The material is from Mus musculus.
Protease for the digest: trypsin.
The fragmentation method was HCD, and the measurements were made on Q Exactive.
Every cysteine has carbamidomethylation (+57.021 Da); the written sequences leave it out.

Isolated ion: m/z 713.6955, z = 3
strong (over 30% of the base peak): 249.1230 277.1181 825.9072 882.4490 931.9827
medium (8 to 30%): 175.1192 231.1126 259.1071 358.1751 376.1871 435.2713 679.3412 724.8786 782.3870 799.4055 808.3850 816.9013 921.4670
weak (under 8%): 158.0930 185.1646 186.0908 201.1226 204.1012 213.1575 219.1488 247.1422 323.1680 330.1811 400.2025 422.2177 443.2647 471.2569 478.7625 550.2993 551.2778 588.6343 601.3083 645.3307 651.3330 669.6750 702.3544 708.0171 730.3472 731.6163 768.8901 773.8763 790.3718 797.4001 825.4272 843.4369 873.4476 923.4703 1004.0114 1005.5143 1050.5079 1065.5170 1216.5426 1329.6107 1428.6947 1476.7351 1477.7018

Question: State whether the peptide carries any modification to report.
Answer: Yes. To report: a diglycine remnant of ubiquitin on K8.

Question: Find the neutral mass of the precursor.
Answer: From (m/z − 1.00728) × 3 we get 2138.065 Da.

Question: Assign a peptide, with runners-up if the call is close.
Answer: EFVISDRK[GG]ELEEDFIR
Match confidence: confident

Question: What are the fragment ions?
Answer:
| m/z | ion |
|---|---|
| 825.91 | y_12(2+) |
| 882.45 | y_13(2+) |
| 931.98 | y_14(2+) |
| 249.12 | a_2 |
| 277.12 | b_2 |
| 435.27 | y_3 |
| 808.39 | y_6 |
| 679.34 | y_5 |
| 724.88 | y_10(2+) |
| 782.39 | y_11(2+) |
| 358.18 | b_3-H2O |
| 921.47 | y_7 |
| 175.12 | y_1 |
| 259.11 | b_2-H2O |
| 376.19 | b_3 |
| 816.90 | y_12-H2O(2+) |
| 873.45 | y_13-H2O(2+) |
| 185.16 | internal-VI-CO |
| 550.30 | y_4 |
| 1050.51 | y_8 |
| 923.47 | y_14-NH3(2+) |
| 1005.51 | y_15(2+) |
| 219.15 | internal-FV-CO |
| 588.63 | y_13(3+) |
| 708.02 | prec-NH3(3+) |
| 773.88 | y_11-NH3(2+) |
| 201.12 | internal-IS |
| 471.26 | b_4-H2O |
| 601.31 | internal-SDRK[GG] |
| 247.14 | internal-FV |
| 790.37 | y_6-H2O |
| 158.09 | y_1-NH3 |
| 213.16 | internal-VI |